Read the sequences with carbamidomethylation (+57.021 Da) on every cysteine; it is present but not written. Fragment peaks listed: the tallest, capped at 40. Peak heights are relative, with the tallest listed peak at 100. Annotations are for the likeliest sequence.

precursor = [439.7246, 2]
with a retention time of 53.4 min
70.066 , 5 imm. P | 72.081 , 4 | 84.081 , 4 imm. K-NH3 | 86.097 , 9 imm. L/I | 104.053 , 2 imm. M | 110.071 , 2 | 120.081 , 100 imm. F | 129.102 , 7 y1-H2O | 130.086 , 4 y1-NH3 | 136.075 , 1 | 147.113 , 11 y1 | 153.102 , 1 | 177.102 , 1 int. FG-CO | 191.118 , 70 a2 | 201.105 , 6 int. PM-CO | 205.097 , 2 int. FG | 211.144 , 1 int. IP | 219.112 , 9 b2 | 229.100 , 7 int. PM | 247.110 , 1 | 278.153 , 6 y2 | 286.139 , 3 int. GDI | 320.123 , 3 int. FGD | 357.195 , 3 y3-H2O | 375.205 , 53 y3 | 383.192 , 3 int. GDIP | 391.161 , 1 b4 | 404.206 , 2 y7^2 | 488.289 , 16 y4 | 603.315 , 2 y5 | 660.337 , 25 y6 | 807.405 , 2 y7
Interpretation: AFGDIPMK 0.99
PTMs: none
Precursor error: -2.4 ppm
Share of listed intensity explained: 98%
Cleavages seen: 7 of 7
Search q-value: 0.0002
Source protein: Putative RagB/SusD domain protein (PBR_0605, D8DZJ9)
Location: 158-165
Protein's organism: Segatella baroniae

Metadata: Sample species: Segatella baroniae B14. Sample details: strain: B14; material: cells; medium: M2-B. Digestion of the proteins employed trypsin. Measured on Q Exactive HF (HCD).